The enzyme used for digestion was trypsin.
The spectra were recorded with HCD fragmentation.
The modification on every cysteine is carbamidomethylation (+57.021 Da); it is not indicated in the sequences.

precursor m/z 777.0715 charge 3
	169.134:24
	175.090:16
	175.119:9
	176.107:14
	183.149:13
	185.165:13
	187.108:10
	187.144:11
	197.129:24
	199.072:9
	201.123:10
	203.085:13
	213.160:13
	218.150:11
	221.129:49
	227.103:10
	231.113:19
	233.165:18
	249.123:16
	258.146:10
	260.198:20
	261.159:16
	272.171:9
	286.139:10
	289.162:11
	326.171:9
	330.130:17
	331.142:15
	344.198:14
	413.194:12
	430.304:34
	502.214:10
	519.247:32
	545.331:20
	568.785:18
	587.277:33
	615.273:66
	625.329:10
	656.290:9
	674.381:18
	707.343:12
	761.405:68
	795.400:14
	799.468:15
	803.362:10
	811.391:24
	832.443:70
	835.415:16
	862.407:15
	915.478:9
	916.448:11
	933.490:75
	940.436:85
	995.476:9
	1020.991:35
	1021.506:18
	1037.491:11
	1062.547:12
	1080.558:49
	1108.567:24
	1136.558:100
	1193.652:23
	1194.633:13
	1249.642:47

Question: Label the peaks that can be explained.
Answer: 260.198 y2, 187.144 y3^2+, 430.304 y4, 545.331 y5, 761.405 y7, 832.443 y8, 933.490 y9, 1080.558 y10, 1193.652 y11, 203.085 b2, 331.142 b3, 615.273 b5, 811.391 b7, 940.436 b8, 1037.491 b9, 519.247 b9^2+, 1136.558 b10, 568.785 b10^2+, 1249.642 b11, 625.329 b11^2+, 915.478 y9-H2O, 1062.547 y10-H2O, 175.090 a2, 587.277 a5, 1108.567 a10, 169.134 int. PV-CO, 185.165 int. VL-CO, 197.129 int. PV, 213.160 int. VL, 221.129 int. FT-CO, 227.103 int. EP, 231.113 int. FT-H2O, 233.165 int. LF-CO, 249.123 int. FT, 261.159 int. LF, 286.139 int. DGL, 326.171 int. PVE, 413.194 int. QFH

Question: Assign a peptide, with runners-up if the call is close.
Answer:
#1 AMQFHPVEPVLFTASEDGLIK (confidence 99%)